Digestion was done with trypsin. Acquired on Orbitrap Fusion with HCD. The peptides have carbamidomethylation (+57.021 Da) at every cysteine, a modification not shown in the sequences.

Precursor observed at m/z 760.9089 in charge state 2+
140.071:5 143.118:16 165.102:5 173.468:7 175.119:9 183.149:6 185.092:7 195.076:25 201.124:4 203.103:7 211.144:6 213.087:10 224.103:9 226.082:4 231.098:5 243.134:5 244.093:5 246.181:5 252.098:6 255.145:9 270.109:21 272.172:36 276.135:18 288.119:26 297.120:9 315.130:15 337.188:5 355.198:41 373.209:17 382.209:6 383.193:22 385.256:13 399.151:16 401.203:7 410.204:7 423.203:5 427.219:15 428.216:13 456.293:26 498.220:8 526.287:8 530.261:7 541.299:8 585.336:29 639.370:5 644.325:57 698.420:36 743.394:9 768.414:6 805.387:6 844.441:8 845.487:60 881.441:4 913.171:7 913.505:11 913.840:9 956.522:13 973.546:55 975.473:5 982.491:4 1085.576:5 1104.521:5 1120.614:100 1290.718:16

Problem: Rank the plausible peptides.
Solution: {"ETGIFQFLEALPR": "99%"}

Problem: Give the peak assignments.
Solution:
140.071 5 ?
143.118 16 ?
165.102 5 ?
173.468 7 ?
175.119 9 y1
183.149 6 LP-28 internal
185.092 7 ?
195.076 25 ?
201.124 4 ?
203.103 7 a2
211.144 6 LP internal
213.087 10 b2-18
224.103 9 ?
226.082 4 ?
231.098 5 b2
243.134 5 LE internal
244.093 5 ?
246.181 5 ?
252.098 6 ?
255.145 9 y2-17
270.109 21 b3-18
272.172 36 y2
276.135 18 FQ internal
288.119 26 b3
297.120 9 ?
315.130 15 ?
337.188 5 ?
355.198 41 ?
373.209 17 a4
382.209 6 ?
383.193 22 b4-18
385.256 13 y3
399.151 16 ?
401.203 7 b4
410.204 7 ?
423.203 5 FQF internal
427.219 15 ?
428.216 13 ?
456.293 26 y4
498.220 8 ?
526.287 8 ?
530.261 7 b5-18
541.299 8 ?
585.336 29 y5
639.370 5 ?
644.325 57 ?
698.420 36 y6
743.394 9 ?
768.414 6 ?
805.387 6 b7-18
844.441 8 ?
845.487 60 y7
881.441 4 ?
913.171 7 ?
913.505 11 ?
913.840 9 ?
956.522 13 y8-17
973.546 55 y8
975.473 5 ?
982.491 4 ?
1085.576 5 ?
1104.521 5 ?
1120.614 100 y9
1290.718 16 y11

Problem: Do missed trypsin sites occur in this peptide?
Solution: None were missed.